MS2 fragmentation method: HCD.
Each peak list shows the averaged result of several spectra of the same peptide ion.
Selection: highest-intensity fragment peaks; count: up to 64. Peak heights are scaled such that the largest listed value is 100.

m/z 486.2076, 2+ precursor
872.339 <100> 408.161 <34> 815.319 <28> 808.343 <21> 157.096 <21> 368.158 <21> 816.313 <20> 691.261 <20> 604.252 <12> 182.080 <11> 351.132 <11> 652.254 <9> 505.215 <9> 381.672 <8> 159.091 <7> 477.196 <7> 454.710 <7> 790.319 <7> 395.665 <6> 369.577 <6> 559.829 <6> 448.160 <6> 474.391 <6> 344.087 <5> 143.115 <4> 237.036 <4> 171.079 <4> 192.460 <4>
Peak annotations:
157.10 b2
159.09 W immonium
182.08 y1
368.16 y2
395.67 b6^2
408.16 y5^2
448.16 int YM(ox)H
477.20 prec-H2O^2
505.22 y3
604.25 b5
652.25 y4
790.32 b6
808.34 y6-CH4SO
815.32 y5
816.31 y5 isotope
872.34 y6
ID: VGYM(ox)HWY
Chance of being right: 0.98
Modified residues: oxidation on M4; Molecular formula: C47H58N10O11S; Share of listed intensity explained: 79%; Cleavages seen: 6 of 6